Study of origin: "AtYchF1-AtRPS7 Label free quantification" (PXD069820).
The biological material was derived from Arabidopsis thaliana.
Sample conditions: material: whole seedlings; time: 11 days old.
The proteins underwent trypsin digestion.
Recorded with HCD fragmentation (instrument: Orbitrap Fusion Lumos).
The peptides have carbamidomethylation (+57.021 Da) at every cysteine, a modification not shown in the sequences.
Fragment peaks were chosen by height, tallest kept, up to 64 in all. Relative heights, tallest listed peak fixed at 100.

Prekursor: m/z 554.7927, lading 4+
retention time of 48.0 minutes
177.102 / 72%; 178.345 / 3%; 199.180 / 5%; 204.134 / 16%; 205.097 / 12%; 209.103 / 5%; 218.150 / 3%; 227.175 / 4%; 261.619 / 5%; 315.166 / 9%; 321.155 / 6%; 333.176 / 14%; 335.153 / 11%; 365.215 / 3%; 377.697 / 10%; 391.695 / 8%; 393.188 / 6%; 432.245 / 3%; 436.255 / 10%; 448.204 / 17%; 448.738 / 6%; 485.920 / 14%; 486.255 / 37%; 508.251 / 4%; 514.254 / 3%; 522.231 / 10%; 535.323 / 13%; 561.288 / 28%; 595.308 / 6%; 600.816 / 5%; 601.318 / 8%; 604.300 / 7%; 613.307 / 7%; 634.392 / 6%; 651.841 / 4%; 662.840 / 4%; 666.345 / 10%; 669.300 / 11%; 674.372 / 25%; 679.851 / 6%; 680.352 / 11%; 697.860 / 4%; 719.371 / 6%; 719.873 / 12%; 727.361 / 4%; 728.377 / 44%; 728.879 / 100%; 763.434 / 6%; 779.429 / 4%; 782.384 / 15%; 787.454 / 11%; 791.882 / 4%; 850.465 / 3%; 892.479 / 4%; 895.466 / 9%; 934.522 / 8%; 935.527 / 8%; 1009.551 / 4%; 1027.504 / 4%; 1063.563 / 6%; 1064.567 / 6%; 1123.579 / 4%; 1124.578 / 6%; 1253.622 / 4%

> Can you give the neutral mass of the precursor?
2215.142 Da [(m/z − 1.00728) × 4].

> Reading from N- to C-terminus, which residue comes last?
Lysine (K).

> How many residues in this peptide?
It has 20 residues.

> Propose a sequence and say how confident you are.
#1 AHEAVKPYMPTVEEVVAFAK 99%

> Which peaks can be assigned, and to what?
205.10 (b4++), 209.10 (b2), 218.15 (y2), 365.22 (y3), 436.26 (y4), 448.74 (b8++), 508.25 (b5), 514.25 (b9++), 535.32 (y5), 604.30 (b11-H2O++), 613.31 (b11++), 634.39 (y6), 651.84 (y12-H2O++), 662.84 (b12++), 727.36 (b13++), 763.43 (y7), 791.88 (b14++), 892.48 (y8), 1027.50 (b9)
Probable co-eluting peptide: GFPGTHEFLLLDEGK/3 at m/z 553.95, with 204.13 (y2), 333.18 (y3), 448.20 (y4), 561.29 (y5), 674.37 (y6), 787.45 (y7), 934.52 (y8), 1063.56 (y9)